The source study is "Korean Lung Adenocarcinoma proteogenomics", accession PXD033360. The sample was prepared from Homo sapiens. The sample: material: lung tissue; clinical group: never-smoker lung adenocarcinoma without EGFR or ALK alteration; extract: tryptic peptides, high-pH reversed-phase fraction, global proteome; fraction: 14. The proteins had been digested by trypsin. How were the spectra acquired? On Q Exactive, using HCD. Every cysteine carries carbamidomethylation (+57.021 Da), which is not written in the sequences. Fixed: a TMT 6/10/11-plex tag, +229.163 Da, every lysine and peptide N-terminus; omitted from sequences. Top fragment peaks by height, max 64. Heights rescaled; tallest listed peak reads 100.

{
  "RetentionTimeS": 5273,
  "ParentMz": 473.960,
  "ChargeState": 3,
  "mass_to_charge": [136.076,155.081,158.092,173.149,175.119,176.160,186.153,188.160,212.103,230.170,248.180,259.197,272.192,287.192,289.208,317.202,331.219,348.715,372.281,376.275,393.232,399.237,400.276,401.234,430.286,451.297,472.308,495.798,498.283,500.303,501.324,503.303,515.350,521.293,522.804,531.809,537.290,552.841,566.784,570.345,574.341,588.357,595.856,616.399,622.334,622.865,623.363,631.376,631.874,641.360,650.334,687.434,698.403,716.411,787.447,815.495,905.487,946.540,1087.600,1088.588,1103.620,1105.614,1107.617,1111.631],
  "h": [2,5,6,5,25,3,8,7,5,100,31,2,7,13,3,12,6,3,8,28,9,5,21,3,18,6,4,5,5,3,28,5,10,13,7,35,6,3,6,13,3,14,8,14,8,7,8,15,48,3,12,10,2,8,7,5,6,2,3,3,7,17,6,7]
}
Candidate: SLASQATRK (confident)
Backbone bonds with an ion: 7 of 8
Source protein: ADP-ribosylation factor GTPase-activating protein 3 (ARFGAP3, Q9NP61)
Residues: 119-127
Organism: Homo sapiens
Neutral mass: 1418.858 Da
Annotated peaks: y1+ +K (376.275); y7++ (495.798); b1+ +S (317.202); b2+ +L (430.286); b3+ +A (501.324); b4+ +S (588.357); b5+ +Q (716.411); b6+ +A (787.447); b8++ +TR (522.804); y2-NH3+ (515.350); y3-NH3+ (616.399); y4-NH3+ (687.434); y5-NH3+ (815.495); b4-H2O+ (570.345); b5-H2O+ (698.403); a1+ (289.208); whole tag (230.170)